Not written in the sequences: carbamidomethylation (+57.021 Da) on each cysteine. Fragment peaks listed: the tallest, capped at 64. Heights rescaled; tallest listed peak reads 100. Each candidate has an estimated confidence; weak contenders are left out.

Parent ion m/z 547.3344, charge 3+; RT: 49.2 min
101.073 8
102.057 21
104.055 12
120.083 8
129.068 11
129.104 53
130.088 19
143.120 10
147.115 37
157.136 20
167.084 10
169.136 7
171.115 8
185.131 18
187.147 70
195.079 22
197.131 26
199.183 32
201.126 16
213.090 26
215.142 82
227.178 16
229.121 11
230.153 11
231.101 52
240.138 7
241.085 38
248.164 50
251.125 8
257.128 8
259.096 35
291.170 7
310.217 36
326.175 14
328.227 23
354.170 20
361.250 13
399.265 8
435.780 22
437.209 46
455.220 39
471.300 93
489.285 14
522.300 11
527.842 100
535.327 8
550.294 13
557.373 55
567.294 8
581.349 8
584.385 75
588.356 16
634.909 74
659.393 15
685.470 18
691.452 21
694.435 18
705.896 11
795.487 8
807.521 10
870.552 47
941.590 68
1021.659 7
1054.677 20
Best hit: EELTLIAGQKPVITK
Match probability: 0.99
Other possibilities: none
Share of listed intensity explained: 79%
Cleavages seen: 11 of 14
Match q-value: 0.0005
Taxon: Brochothrix thermosphacta
Termini: one end was not made by the enzyme
Residues the ladder does not order: G8-Q9, P11-V12
Peak assignments: 101.07 Imm-Q; 102.06 a1; 129.07 internal AG; 129.10 y1-H2O; 130.09 y1-NH3; 147.12 y1; 157.14 internal IA-CO; 169.14 internal PV-CO; 185.13 internal IA; 187.15 internal LT-CO; 197.13 internal PV; 199.18 internal LI-CO; 215.14 internal LT; 227.18 internal LI; 230.15 y2-H2O; 231.10 a2; 241.09 b2-H2O; 248.16 y2; 257.13 internal AGQ; 259.10 b2; 310.22 internal PVI; 328.23 internal LTL; 354.17 b3-H2O; 361.25 y3; 399.27 internal TLIA; 435.78 y8^2; 455.22 b4-H2O; 471.30 y9^2; 527.84 y10^2; 557.37 y5; 584.39 y11^2; 634.91 y12^2; 685.47 y6; 691.45 y13^2; 870.55 y8; 941.59 y9; 1054.68 y10

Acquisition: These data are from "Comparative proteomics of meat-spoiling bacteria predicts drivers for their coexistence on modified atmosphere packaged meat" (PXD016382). Experimental condition: material: bacterial cells; medium: meat simulation medium; time: exponential growth phase. The protein sample was treated with trypsin for digestion. For these measurements the instrument was Q Exactive HF-X and fragmentation was done by HCD.